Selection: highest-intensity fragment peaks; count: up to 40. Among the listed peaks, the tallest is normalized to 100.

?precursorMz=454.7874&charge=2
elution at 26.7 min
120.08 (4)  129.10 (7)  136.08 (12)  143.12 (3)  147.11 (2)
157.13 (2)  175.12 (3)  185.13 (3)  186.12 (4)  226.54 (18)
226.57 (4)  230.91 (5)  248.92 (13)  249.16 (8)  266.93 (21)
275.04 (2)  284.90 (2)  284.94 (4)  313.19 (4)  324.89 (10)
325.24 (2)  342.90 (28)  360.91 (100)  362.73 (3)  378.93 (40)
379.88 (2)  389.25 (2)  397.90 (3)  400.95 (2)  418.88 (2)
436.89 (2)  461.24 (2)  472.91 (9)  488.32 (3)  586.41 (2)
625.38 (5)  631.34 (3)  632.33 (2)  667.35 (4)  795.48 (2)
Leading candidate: IAVHVTIR (strong)
PTMs: none | Precursor mass error: -0.1 ppm | Bond coverage: 6 of 7 | Observed mass: 907.560 Da | Order taken from the database: T6-I7
Ions assigned:
  157.13 a2
  175.12 y1
  185.13 b2
  313.19 y5^2
  362.73 y6^2
  389.25 y3
  488.32 y4
  625.38 y5
  795.48 y7

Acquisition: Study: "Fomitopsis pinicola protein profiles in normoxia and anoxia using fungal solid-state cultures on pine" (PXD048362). Sample from Fomitopsis pinicola. Proteins were cut into peptides with trypsin. The peptides were measured on Orbitrap Exploris 480.